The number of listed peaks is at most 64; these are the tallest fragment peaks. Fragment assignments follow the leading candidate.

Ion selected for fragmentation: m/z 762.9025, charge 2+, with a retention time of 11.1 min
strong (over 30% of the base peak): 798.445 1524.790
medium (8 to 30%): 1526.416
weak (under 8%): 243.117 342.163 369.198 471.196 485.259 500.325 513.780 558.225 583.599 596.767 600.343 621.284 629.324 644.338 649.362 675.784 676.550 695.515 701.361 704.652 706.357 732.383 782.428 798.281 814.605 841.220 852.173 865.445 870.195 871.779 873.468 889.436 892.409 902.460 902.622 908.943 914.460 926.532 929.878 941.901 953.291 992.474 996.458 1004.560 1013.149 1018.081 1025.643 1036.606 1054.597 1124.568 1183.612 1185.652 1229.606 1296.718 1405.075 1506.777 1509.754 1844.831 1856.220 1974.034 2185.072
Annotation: 342.16 = b3, 600.34 = y6, 798.45 = y8, 926.53 = y9, 1054.60 = y10, 1296.72 = y12, 1524.79 = parent
Possible sequences:
#1 [Acetyl]-GEIEQKPTPASRLG | probable, 90%
Theoretical neutral mass: 1523.7944 Da | Explained intensity: 56% | Bonds covered: 6 of 13 | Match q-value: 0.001 | Observed mass: 1523.790 Da

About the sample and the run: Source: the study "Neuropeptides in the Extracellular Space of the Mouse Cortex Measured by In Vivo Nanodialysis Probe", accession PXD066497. The sample originates from Mus musculus. Undigested sample; no protease applied. These spectra were measured on timsTOF Pro.